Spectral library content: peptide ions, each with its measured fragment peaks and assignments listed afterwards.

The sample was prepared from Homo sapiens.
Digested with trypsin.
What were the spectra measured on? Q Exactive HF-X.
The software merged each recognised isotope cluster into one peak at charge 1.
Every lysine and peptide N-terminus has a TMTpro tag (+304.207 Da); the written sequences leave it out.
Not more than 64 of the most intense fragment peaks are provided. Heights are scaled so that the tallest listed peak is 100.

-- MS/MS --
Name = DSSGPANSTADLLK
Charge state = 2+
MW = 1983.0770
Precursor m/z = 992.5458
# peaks
173.150[3]
179.170[4]
230.170[37]
232.177[7]
233.180[12]
283.140[6] (internal PAN)
305.214[24] (intact tag)
311.208[3]
348.256[5]
388.288[11]
420.242[64] (b1)
451.321[100] (y1)
479.279[6] (a2)
507.274[24] (b2)
564.405[41] (y2)
566.311[10] (a3)
576.296[7] (b3-H2O)
594.307[30] (b3)
623.332[3] (a4)
633.317[6] (b4-H2O)
651.328[41] (b4)
657.284[5]
677.489[55] (y3)
683.377[4]
748.381[6] (b5)
791.424[14] (a6)
792.517[24] (y4)
819.418[29] (b6)
863.554[18] (y5)
905.465[6] (a7)
933.461[34] (b7)
964.602[14] (y6)
984.045[8]
1002.484[6] (b8-H2O)
1020.494[18] (b8)
1051.633[20] (y7)
1103.531[8] (b9-H2O)
1121.542[12] (b9)
1147.468[4]
1152.484[6]
1165.676[11] (y8)
1175.563[5]
1192.579[10] (b10)
1289.590[6] (b11-H2O)
1291.582[5]
1307.605[59] (b11)
1333.769[10] (y10)
1391.791[10]
1403.681[4]
1409.729[7]
1421.692[23]
1477.819[4] (y12)
1534.776[17]
1565.858[13]
1680.883[4]
1754.923[5]
1793.926[5]
1805.945[4]
1806.930[9]
1810.948[17]
1823.953[47]
1828.966[60]
1968.065[10]
1984.084[83] (p)
Probability correct: 99%